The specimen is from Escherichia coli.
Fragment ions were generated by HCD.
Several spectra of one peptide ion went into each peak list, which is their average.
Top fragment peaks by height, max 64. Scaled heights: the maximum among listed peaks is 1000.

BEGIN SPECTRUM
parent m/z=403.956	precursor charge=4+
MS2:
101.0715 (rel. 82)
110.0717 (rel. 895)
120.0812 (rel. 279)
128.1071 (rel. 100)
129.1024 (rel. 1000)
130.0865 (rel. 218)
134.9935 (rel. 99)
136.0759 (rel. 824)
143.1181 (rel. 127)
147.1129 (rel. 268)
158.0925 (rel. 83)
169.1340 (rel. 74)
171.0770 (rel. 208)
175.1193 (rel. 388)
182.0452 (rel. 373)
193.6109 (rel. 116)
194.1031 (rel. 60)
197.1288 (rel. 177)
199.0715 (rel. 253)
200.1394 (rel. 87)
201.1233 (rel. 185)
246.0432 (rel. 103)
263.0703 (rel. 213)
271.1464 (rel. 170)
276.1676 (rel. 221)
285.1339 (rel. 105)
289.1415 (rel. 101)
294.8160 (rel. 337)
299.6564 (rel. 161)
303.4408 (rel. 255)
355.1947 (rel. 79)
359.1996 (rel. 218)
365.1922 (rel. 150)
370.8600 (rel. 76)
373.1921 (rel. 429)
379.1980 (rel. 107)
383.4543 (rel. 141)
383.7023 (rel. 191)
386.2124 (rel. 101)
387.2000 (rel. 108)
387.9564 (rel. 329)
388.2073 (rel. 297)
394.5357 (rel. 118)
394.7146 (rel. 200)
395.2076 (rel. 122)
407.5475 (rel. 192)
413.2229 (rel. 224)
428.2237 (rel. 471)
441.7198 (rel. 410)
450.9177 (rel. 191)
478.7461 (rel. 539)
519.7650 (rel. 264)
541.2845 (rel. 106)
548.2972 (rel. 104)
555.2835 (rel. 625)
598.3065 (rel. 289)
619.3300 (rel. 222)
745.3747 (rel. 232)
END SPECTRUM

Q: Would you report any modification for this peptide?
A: Yes. Modification entry: oxidation on M2.

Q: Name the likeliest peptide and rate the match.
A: DM[Oxidation]LKAGVHFGHQTR - high

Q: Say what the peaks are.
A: 101.0715 -> Q immonium | 110.0717 -> H immonium | 120.0812 -> F immonium | 158.0925 -> y1-NH3 | 175.1193 -> y1 | 193.6109 -> y3-H2O^2 | 194.1031 -> y3-NH3^2 | 199.0715 -> b2-CH4SO | 200.1394 -> int(KA) | 263.0703 -> b2 | 271.1464 -> y4^2 | 276.1676 -> y2 | 285.1339 -> int(HF) | 294.8160 -> y7^3 | 299.6564 -> y5^2 | 365.1922 -> int(AGVH) | 373.1921 -> y6^2 | 386.2124 -> y3-H2O | 387.2000 -> y3-NH3 | 387.9564 -> parent-CH4SO^4 | 388.2073 -> parent-CH4SO^4 13C | 413.2229 -> y11^3 | 441.7198 -> y7^2 | 450.9177 -> y12^3 | 519.7650 -> y9^2 | 541.2845 -> y4 | 555.2835 -> y10^2 | 598.3065 -> y5 | 619.3300 -> y11^2 | 745.3747 -> y6

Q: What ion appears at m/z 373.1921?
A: What appears at m/z 373.1921 is y6^2, namely the last 6 residues (FGHQTR), charge 2+.